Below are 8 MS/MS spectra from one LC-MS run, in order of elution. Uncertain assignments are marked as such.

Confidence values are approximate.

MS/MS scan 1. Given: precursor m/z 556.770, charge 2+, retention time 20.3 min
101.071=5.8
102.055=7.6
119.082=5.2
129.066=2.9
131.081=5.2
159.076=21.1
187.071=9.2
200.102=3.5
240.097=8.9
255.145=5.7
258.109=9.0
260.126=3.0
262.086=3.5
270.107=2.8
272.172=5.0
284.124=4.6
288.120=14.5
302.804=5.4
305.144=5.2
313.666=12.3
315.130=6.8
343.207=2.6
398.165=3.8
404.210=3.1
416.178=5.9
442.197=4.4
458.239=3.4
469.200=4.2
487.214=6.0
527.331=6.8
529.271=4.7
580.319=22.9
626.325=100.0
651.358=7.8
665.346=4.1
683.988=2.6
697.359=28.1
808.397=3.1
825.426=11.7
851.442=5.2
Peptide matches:
  TGEQAPAS(+27.99)APR - highly likely, 90%
Matched intensity: 80%
Fragment assignments: 101.071 [imm. Q], 102.055 [imm. E], 131.081 [a2], 159.076 [b2], 187.071 [int(GE)], 200.102 [int(QA)], 240.097 [int(EQ-H2O)], 255.145 [y2-NH3], 258.109 [int(EQ)], 260.126 [a3], 270.107 [b3-H2O], 272.172 [y2], 284.124 [int(PAS(+27.99))], 288.120 [b3], 313.666 [y6^2], 315.130 [int(GEQ)], 343.207 [y3], 398.165 [b4-H2O], 404.210 [y8-H2O^2], 416.178 [b4], 458.239 [y4], 469.200 [b5-H2O], 487.214 [b5], 529.271 [y5], 626.325 [y6], 697.359 [y7], 808.397 [y8-NH3], 825.426 [y8]

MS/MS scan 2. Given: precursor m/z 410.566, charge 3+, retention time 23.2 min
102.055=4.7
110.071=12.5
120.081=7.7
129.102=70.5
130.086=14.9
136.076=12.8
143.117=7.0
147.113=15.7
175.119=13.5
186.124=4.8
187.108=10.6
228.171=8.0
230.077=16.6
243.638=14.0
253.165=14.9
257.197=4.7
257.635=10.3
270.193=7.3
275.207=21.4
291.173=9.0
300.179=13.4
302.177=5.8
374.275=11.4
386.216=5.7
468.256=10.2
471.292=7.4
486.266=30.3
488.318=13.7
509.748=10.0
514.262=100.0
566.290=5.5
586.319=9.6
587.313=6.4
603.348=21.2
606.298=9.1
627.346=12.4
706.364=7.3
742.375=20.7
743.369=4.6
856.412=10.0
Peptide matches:
  LRS(+27.99)EIDNVKK - more likely than not, 70%
  (+27.99)-LRSEIDNVKK - less likely, 15%
Too few site-determining ions to place the modification firmly.
Fragment assignments for the leading candidate: 102.055 [imm. E], 129.102 [y1-H2O], 130.086 [y1-NH3], 147.113 [y1], 228.171 [int(VK)], 230.077 [int(DN)], 253.165 [b2-NH3], 257.197 [y2-H2O], 257.635 [b4^2], 270.193 [b2], 275.207 [y2], 302.177 [y5^2], 374.275 [y3], 471.292 [y4-NH3], 486.266 [a4], 488.318 [y4], 514.262 [b4], 586.319 [y5-NH3], 603.348 [y5], 627.346 [b5], 742.375 [b6], 856.412 [b7]

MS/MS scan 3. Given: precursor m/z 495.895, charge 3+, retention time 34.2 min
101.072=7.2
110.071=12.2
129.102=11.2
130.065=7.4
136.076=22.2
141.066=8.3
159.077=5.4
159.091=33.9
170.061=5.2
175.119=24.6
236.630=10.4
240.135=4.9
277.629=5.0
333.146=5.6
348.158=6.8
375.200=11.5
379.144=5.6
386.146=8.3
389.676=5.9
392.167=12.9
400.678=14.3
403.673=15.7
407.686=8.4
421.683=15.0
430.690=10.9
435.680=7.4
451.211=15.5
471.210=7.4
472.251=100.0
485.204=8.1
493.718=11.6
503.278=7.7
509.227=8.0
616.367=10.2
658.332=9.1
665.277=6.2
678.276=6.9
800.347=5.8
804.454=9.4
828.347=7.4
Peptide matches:
  (-18.01)-EKC(+57.02)HQYWPAER - about even, 60%
Fragment assignments: 101.072 [imm. Q], 110.071 [imm. H], 136.076 [imm. Y], 159.091 [imm. W], 175.119 [y1], 236.630 [y4^2], 240.135 [b2], 333.146 [b5^2], 375.200 [y3], 472.251 [y4], 658.332 [y5], 665.277 [b5], 800.347 [a6], 828.347 [b6]

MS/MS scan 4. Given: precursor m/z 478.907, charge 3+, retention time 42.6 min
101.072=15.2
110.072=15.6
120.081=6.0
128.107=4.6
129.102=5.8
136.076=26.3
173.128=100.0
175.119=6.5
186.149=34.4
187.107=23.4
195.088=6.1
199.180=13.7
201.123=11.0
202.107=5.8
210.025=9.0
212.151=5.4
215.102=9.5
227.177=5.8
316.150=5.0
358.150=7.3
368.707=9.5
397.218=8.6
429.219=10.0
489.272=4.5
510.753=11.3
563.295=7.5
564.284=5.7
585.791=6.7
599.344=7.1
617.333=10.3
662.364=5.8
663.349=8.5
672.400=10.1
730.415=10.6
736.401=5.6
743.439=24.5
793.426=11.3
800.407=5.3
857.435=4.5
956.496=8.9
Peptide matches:
  TVDVYGHVT(+27.99)LM(+15.99)R - highly likely, 90%
Matched intensity: 58%
Fragment assignments: 110.072 [imm. H], 136.076 [imm. Y], 173.128 [a2], 175.119 [y1], 187.107 [int(VD-CO)], 195.088 [int(GH)], 201.123 [b2], 215.102 [int(VD)], 316.150 [b3], 358.150 [int(YGH)], 397.218 [y7-CH4SO^2], 429.219 [y7^2], 510.753 [y8^2], 564.284 [y4], 663.349 [y5], 793.426 [y7-CH4SO], 800.407 [y6], 857.435 [y7], 956.496 [y8-CH4SO]

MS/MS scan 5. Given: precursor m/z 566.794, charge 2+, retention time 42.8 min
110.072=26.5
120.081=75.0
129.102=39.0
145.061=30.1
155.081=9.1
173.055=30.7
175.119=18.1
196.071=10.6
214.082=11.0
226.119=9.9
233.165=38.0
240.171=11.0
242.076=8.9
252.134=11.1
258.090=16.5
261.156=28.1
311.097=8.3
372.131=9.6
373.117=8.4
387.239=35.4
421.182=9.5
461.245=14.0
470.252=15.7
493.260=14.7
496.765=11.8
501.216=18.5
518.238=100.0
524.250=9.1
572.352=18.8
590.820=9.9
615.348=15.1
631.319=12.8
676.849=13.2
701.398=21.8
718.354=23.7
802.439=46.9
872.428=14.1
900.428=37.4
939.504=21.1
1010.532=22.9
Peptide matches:
  FIT(-18.01)ASLPC(+57.02)NK - highly likely, 85%
Matched intensity: 45%
Fragment assignments: 120.081 [imm. F], 129.102 [y1-H2O], 233.165 [a2], 261.156 [b2], 372.131 [int(PC(+57.02)N)], 421.182 [y3], 493.260 [y9^2], 501.216 [y4-NH3], 518.238 [y4], 615.348 [b6], 631.319 [y5], 718.354 [y6], 872.428 [b8]

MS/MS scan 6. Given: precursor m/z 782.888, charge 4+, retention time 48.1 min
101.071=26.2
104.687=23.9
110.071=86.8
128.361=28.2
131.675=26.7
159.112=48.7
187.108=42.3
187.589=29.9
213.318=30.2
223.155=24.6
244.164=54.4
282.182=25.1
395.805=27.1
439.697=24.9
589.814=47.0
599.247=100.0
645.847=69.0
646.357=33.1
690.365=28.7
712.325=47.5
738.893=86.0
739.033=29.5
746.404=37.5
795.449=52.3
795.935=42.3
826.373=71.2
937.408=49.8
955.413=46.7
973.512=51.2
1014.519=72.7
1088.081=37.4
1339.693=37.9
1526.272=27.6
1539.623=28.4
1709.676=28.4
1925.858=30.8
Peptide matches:
  VSIQSRPGSSQLVHIPEETQENISTS(+79.97)PK - more likely than not, 75%
  VSIQSRPGSSQLVHIPEETQENIS(+79.97)TSPK - less likely, 10%
Too few site-determining ions to place the modification firmly.
Fragment assignments for the leading candidate: 101.071 [imm. Q], 110.071 [imm. H], 159.112 [a2], 187.108 [b2], 244.164 [y2], 282.182 [b3-H2O], 599.247 [y5], 712.325 [y6], 738.893 [b14^2], 795.449 [b15^2], 826.373 [y7], 937.408 [y8-H2O], 955.413 [y8], 1014.519 [b19-H2O^2]

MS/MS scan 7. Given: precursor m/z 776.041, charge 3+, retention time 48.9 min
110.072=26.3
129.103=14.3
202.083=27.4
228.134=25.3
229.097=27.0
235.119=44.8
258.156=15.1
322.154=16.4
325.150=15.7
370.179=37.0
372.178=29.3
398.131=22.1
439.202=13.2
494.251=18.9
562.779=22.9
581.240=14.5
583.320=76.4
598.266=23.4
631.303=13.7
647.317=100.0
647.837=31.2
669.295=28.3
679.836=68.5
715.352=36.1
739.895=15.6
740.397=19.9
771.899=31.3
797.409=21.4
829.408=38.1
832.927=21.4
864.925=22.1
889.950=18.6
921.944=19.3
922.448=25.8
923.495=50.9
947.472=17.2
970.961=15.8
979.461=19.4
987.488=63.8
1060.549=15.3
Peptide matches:
  C(+39.99)LLNNADLAPHHPKDPVEM(+15.99)R - more likely than not, 70%
Fragment assignments: 110.072 [imm. H], 228.134 [int(LN)], 229.097 [a2], 235.119 [int(PH)], 258.156 [y2-CH4SO], 322.154 [y2], 370.179 [b3], 372.178 [int(PHH)], 494.251 [y8^2], 562.779 [y9^2], 581.240 [b5-NH3], 583.320 [y5-CH4SO], 598.266 [b5], 631.303 [y10^2], 647.317 [y5], 647.837 [y11-CH4SO^2], 669.295 [b6], 679.836 [y11^2], 715.352 [y12^2], 739.895 [y13-CH4SO^2], 740.397 [y13-CH4SO^2 isotope], 771.899 [y13^2], 797.409 [y14-CH4SO^2], 829.408 [y14^2], 832.927 [y15-CH4SO^2], 864.925 [y15^2], 889.950 [y16-CH4SO^2], 921.944 [y16^2], 922.448 [y16^2 isotope], 923.495 [y8-CH4SO], 987.488 [y8], 1060.549 [y9-CH4SO]

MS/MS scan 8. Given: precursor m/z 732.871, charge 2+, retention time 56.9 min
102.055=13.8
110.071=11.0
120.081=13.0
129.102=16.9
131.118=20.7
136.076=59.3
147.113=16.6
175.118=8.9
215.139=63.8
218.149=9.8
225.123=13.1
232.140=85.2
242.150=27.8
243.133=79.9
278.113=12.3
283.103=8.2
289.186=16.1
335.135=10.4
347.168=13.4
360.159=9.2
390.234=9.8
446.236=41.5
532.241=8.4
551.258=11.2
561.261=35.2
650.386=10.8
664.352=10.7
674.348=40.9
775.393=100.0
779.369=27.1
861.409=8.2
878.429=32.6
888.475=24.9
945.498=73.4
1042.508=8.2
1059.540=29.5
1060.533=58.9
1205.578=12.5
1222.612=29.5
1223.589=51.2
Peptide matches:
  IQYN(+0.98)GLTLDVDGR - almost certain, 98%
Matched intensity: 63%
Fragment assignments: 136.076 [imm. Y], 175.118 [y1], 215.139 [int(LT)], 225.123 [b2-NH3], 232.140 [y2], 242.150 [b2], 347.168 [y3], 446.236 [y4], 561.261 [y5], 674.348 [y6], 775.393 [y7], 888.475 [y8], 945.498 [y9], 1042.508 [y10-H2O], 1060.533 [y10], 1205.578 [y11-H2O], 1223.589 [y11]

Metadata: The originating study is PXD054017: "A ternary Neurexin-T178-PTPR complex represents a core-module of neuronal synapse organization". Species in the dataset: Mus musculus and Rattus norvegicus. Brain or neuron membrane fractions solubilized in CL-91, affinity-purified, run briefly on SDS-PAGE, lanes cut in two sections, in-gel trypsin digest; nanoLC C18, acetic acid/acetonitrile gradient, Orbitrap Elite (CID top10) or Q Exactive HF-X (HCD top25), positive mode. Conditions of this sample: genotype: T178B knockdown (shRNA); treatment: affinity purification with anti-PTPRS; method: Q Exactive HF-X, HCD top25. Proteins were subjected to digestion with trypsin.